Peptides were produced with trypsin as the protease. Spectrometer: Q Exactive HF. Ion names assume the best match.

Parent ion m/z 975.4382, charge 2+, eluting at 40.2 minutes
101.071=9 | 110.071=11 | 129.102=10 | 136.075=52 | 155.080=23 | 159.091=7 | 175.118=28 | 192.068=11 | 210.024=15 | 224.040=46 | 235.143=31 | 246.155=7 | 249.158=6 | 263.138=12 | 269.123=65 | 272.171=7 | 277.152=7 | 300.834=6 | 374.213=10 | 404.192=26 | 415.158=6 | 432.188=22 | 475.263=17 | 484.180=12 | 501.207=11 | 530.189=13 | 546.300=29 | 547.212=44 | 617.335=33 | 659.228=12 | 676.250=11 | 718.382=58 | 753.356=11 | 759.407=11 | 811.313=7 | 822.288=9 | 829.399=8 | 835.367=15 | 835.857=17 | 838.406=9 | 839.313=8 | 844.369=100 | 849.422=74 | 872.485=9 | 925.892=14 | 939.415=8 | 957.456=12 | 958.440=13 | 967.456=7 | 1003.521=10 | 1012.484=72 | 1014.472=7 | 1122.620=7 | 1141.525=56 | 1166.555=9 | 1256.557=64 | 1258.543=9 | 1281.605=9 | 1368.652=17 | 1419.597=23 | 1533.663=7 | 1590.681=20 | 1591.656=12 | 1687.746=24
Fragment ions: [(101.07, "Q immonium"), (136.08, "Y immonium"), (155.08, "internal-PG"), (175.12, "y1"), (235.14, "a2"), (246.16, "y2"), (263.14, "b2"), (269.12, "internal-PGN"), (374.21, "y3"), (432.19, "internal-YPGN"), (475.26, "y4"), (546.30, "y5"), (547.21, "internal-PGNYD"), (617.34, "y6"), (718.38, "y7"), (835.37, "y15-H2O^2+"), (835.86, "y15-NH3^2+"), (844.37, "y15^2+"), (849.42, "y8"), (925.89, "y16^2+"), (1012.48, "y9"), (1141.53, "y10"), (1256.56, "y11"), (1533.66, "y13"), (1590.68, "y14"), (1687.75, "y15")]
Best candidate: VYPGNYDEYMTAATQAR
Match probability: 99%
Alternatives: nothing close
Chemical formula: C85H124N22O29S
Monoisotopic mass: 1948.8625 Da
Error: -0.3 ppm
Matched intensity: 68%
Backbone bonds with an ion: 15 of 16
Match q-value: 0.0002
Order taken from the database: N5-Y6